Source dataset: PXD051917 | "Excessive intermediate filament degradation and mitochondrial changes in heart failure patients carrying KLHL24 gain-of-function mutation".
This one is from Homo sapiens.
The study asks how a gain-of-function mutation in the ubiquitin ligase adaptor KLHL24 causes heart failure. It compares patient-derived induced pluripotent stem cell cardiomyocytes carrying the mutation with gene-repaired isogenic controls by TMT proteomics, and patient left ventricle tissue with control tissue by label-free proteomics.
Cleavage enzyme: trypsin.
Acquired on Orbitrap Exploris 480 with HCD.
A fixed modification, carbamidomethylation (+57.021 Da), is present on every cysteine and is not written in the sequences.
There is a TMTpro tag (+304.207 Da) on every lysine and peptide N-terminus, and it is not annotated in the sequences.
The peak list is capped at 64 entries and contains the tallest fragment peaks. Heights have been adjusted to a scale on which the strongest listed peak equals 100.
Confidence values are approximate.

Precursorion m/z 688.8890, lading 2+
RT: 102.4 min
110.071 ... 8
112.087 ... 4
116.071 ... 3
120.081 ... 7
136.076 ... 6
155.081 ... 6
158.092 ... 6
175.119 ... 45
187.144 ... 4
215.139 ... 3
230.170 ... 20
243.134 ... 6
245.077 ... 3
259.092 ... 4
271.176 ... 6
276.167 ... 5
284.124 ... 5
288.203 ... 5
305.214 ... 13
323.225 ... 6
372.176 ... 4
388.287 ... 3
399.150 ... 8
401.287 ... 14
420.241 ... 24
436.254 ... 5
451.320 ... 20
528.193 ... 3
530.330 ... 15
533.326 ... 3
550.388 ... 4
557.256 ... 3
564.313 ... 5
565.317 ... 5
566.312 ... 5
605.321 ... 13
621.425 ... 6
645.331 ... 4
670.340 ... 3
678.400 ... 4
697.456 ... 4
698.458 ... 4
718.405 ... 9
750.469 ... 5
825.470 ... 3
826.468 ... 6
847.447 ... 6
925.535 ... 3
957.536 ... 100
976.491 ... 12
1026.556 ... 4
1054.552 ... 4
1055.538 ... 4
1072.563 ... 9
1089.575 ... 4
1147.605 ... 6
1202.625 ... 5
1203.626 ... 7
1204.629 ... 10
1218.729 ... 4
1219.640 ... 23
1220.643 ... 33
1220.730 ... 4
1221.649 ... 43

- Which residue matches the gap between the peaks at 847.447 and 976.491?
  Here the gap is 129.044, a match for glutamate (E) with its residue mass of 129.043.

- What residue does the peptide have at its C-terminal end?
  Arginine [R].

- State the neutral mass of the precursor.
  By the relation M = (m/z − 1.00728) × 2, M is 1375.763 Da.

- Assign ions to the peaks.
  175.119 [y1 +R], 288.203 [y2 +I], 401.287 [y3 +L], 530.330 [y4 +E], 957.536 [y9], 420.241 [b1 +N[+0.9840]], 605.321 [b4 +GGA], 718.405 [b5 +L], 847.447 [b6 +E], 976.491 [b7 +E], 1089.575 [b8 +L], 158.092 [y1-NH3], 271.176 [y2-NH3], 826.468 [y7-NH3], 215.139 [internal LE-CO], 243.134 [internal LE], 259.092 [internal EE], 372.176 [internal LEE], 112.087 [Imm-R-NH3], 305.214 [tag ion]

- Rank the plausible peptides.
  N[+0.9840]GGALEELIR, 99%